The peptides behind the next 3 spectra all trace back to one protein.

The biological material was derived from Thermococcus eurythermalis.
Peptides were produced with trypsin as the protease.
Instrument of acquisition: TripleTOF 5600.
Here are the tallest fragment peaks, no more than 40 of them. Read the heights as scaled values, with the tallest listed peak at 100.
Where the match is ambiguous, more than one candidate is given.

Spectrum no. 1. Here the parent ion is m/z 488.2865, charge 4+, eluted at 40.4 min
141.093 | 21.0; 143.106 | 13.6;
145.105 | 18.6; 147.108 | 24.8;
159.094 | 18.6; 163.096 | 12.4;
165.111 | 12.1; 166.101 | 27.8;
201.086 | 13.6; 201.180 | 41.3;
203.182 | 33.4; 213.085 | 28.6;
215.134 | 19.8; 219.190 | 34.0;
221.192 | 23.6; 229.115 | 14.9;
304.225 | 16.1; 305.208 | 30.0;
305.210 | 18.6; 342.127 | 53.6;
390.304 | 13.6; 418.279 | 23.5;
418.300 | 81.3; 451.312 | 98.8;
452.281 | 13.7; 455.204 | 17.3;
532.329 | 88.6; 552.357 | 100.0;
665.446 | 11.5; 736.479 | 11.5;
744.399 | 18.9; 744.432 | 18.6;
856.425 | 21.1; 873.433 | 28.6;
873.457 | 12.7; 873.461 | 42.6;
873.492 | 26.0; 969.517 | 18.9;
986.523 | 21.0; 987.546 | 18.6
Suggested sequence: [iTRAQ8plex]-INPDELVEAITK[iTRAQ8plex]
How sure: 99%
Competing matches: none close
Ions assigned:
  451.312 y1
  552.357 y2
  665.446 y3
  736.479 y4
  418.300 b1
  532.329 b2
  744.432 b4
  873.461 b5
  986.523 b6
  856.425 b5-NH3
  969.517 b6-NH3
  390.304 a1
  201.086 int EA
  213.085 int PD
  229.115 int VE
  342.127 int PDE
  305.210 intact tag

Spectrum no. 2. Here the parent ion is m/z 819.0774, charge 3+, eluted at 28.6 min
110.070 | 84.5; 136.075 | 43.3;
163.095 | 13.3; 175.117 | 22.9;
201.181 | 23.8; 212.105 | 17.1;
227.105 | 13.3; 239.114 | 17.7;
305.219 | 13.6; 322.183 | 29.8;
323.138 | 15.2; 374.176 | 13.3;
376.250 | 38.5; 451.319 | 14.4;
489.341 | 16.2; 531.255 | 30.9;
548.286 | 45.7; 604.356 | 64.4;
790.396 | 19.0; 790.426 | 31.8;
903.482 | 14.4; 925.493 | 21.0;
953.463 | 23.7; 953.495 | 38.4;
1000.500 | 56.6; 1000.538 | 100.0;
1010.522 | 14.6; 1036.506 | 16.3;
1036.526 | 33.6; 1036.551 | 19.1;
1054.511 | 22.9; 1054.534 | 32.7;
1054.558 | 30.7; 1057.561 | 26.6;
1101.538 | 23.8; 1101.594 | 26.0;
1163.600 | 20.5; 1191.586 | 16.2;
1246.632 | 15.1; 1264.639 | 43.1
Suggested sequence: [iTRAQ8plex]-ALDEGYTHYTPNAGIPEFR
How sure: 99%
Competing matches: none close
Ions assigned:
  175.117 y1
  322.183 y2
  548.286 y4
  903.482 y8
  1000.538 y9
  1264.639 y11
  376.250 b1
  489.341 b2
  604.356 b3
  790.426 b5
  953.495 b6
  1054.534 b7
  1191.586 b8
  531.255 y4-NH3
  1246.632 y11-H2O
  1036.526 b7-H2O
  925.493 a6
  1163.600 a8
  212.105 int PN
  239.114 int TH
  110.070 immonium H
  136.075 immonium Y

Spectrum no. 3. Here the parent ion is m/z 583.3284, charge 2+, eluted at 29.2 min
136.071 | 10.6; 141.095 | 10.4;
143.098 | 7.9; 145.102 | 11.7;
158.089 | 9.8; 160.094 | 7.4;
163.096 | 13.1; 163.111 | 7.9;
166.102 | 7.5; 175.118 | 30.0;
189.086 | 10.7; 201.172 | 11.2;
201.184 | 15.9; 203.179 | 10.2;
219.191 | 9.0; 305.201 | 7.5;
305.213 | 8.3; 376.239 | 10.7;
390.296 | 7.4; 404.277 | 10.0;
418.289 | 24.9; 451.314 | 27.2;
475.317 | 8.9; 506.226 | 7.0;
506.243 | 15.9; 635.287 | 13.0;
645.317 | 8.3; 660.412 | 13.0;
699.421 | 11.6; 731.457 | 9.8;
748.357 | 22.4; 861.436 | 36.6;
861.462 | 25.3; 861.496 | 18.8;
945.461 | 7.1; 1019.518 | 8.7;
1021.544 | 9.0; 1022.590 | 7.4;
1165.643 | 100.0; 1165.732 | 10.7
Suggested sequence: [iTRAQ8plex]-LIEAMER
How sure: 99%
Competing matches: none close
Ions assigned:
  175.118 y1
  506.243 y4
  635.287 y5
  748.357 y6
  418.289 b1
  660.412 b3
  731.457 b4
  390.296 a1
  1165.643 p
  305.213 intact tag

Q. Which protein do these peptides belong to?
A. Aminotransferase (TEU_00135, A0A097QQV8).

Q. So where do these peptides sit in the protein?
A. ALDEGYTHYTPNAGIPEFR (58-76), INPDELVEAITK (154-165), LIEAMER (378-384).

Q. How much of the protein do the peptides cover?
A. The peptides cover 38 of the 392 residues, i.e. 10%.